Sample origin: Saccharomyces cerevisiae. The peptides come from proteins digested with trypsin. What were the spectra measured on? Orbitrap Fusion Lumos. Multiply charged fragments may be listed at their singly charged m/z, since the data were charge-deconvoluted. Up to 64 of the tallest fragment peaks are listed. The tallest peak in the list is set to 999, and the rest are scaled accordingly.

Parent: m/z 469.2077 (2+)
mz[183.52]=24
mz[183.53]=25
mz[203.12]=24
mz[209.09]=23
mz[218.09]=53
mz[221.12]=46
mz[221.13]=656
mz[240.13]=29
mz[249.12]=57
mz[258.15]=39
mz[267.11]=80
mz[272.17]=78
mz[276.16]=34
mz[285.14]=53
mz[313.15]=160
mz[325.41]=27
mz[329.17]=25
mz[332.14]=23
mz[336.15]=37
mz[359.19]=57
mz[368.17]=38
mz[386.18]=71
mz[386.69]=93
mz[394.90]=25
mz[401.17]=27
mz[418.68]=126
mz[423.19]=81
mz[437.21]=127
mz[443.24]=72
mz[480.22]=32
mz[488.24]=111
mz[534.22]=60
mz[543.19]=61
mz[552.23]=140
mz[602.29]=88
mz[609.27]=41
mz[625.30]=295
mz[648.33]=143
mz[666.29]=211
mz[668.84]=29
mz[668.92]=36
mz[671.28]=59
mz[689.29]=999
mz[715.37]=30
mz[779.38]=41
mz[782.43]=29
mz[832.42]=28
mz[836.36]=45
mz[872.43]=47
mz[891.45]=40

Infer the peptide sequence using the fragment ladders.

The precursor, m/z 469.2077 with charge state 2+, has neutral mass 936.401 Da.

y series, reading in from the C-terminus, initial value water plus a proton (19.018):
y2 276.16: +257.14 = possibly E + K, or R + T (order not shown)
y3 423.19: +147.03 = M(+15.99)
y4 552.23: +129.04 = E
y5 689.29: +137.06 = H
y6 836.36: +147.07 = F
Spacing between the final y ion and MH+: 101.05 = T

Here is the b series, read from the N-terminus and starting from a proton (1.007):
b2 249.12: +248.11 = possibly F + T (order not shown)
b3 386.18: +137.06 = H

The steps fix TFHEM[+15.9949]<257.14>, where a mass stands for residues that they leave open.

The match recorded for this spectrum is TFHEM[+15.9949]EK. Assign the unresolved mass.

257.14: EK, 257.138 by calculation
The peptide's calculated mass is 936.401 Da.

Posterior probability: 0.99
Marked peaks:
m/z 221.13: a2
m/z 249.12: b2
m/z 258.15: y2-H2O
m/z 267.11: internal-HE
m/z 276.16: y2
m/z 285.14: internal-FH
m/z 336.15: y5-H2O++
m/z 359.19: y3-CH4SO
m/z 368.17: b3-H2O
m/z 386.18: b3
m/z 386.69: y6-CH4SO++
m/z 418.68: y6++
m/z 423.19: y3
m/z 437.21: prec-CH4SO++
m/z 488.24: y4-CH4SO
m/z 534.22: y4-H2O
m/z 543.19: internal-HEM[+15.9949]E
m/z 552.23: y4
m/z 625.30: y5-CH4SO
m/z 671.28: y5-H2O
m/z 689.29: y5
m/z 836.36: y6